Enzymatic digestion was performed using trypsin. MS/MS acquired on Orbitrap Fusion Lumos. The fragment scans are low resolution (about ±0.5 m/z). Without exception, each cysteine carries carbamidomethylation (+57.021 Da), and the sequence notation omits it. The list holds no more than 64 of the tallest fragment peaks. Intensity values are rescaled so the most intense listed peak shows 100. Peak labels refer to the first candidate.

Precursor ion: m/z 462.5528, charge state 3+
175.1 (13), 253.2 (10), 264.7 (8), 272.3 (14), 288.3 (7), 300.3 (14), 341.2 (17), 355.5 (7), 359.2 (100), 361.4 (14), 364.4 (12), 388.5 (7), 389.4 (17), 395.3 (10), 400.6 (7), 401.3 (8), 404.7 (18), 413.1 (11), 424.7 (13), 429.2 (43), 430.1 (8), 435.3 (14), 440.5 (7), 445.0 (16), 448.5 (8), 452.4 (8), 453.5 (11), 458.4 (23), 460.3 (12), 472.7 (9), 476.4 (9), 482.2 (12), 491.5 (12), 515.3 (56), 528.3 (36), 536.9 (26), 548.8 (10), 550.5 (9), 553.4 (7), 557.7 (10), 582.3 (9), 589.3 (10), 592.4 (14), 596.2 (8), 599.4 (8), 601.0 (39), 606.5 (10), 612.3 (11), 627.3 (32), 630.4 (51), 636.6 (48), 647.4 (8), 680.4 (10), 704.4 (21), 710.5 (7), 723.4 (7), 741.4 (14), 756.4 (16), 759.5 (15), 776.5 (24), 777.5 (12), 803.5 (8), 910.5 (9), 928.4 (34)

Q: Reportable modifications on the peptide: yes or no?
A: None.

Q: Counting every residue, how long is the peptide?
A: It contains 12 residues.

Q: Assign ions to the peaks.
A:
m/z 359.2: y3
m/z 515.3: y5
m/z 630.4: y6
m/z 528.3: b4
m/z 928.4: b8
m/z 627.3: b5
m/z 458.4: y4
m/z 756.4: b6
m/z 759.5: y7
m/z 272.3: y2
m/z 741.4: y7-H2O
m/z 175.1: y1
m/z 606.5: b11²⁺
m/z 548.8: b10-H2O²⁺
m/z 264.7: b4²⁺

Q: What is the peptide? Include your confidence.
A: FQHDVEDGVSPR, probability 99%

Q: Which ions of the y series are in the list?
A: y1, y2, y3, y4, y5, y6 and y7.

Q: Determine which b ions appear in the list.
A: b4, b5, b6, b8 and b11.